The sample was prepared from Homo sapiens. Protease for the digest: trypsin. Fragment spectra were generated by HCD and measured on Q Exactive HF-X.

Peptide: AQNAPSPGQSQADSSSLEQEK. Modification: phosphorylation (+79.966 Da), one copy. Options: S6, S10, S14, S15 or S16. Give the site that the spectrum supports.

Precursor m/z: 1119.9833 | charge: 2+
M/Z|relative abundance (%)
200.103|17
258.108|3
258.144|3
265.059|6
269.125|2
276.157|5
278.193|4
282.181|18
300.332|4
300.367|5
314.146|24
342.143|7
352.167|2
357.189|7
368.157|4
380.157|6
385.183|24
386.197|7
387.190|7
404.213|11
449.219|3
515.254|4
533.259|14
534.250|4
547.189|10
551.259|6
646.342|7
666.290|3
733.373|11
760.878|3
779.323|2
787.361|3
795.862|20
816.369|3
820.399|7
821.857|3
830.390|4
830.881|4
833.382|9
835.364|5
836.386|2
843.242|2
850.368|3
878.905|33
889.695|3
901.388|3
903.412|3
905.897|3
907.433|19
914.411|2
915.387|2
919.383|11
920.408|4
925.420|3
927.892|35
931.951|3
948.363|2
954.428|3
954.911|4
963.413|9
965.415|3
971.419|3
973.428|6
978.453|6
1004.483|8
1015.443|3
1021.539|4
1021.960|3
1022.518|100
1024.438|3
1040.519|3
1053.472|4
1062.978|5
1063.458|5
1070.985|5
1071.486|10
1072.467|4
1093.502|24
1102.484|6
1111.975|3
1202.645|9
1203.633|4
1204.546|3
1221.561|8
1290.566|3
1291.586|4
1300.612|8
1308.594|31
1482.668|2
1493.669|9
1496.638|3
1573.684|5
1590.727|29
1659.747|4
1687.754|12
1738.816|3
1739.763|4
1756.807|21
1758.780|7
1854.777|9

S6 accounts for y15++ at 795.862, y12 at 1308.594 and y15 at 1590.727, which S10 cannot do. The site that agrees with y10 at 1093.502, y12 at 1308.594 and y15 at 1590.727 is S6 and not S14. A fit to y10 at 1093.502, y12 at 1308.594 and y15 at 1590.727 is obtained with S6 and not with S15. site: S6 | peptide: AQNAPS(ph)PGQSQADSSSLEQEK.

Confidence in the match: 99%
Peak identities:
b2: 200.103
internal-EQ: 258.108
y2-H2O: 258.144
internal-PS(ph): 265.059
y2: 276.157
b3: 314.146
a4: 357.189
b4-NH3: 368.157
b4: 385.183
y3-NH3: 387.190
y3: 404.213
y4: 533.259
internal-PS(ph)PGQ: 547.189
b6-H3PO4: 551.259
y5: 646.342
y6: 733.373
y15-NH3++: 787.361
y15++: 795.862
y7: 820.399
y17-H3PO4++: 878.905
y8: 907.433
y17-NH3++: 919.383
y17++: 927.892
y18++: 963.413
precursor-H3PO4++: 1070.985
precursor-H3PO4++ M+1: 1071.486
y10: 1093.502
y11: 1221.561
y12: 1308.594
y14: 1493.669
y15: 1590.727
y16-H3PO4: 1659.747
y17-H3PO4: 1756.807
y17: 1854.777